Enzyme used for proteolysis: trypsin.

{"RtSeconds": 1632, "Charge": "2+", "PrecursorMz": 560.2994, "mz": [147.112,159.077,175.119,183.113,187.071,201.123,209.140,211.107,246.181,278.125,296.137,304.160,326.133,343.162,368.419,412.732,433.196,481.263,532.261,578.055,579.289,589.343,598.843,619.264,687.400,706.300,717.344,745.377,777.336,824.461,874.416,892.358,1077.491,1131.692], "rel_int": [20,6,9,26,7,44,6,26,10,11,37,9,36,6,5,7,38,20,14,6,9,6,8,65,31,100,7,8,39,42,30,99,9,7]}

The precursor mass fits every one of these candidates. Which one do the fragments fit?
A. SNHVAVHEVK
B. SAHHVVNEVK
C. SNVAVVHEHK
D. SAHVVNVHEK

Answer: B
Matched b and y ions per candidate: 4 for A, 12 for B, 1 for C and 6 for D.

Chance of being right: 99%
Fragment matches:
- y1, 147.112
- b2, 159.077
- y2, 246.181
- b3-H2O, 278.125
- b3, 296.137
- VNE internal, 343.162
- y7++, 412.732
- b4, 433.196
- y8++, 481.263
- b5, 532.261
- y6, 687.400
- b7, 745.377
- y7, 824.461
- b8, 874.416
Another precursor seems to contribute: EVDASGEEER (2+), giving y1 175.119, y2 304.160, y5 619.264, y6 706.300, y7 777.336, y8 892.358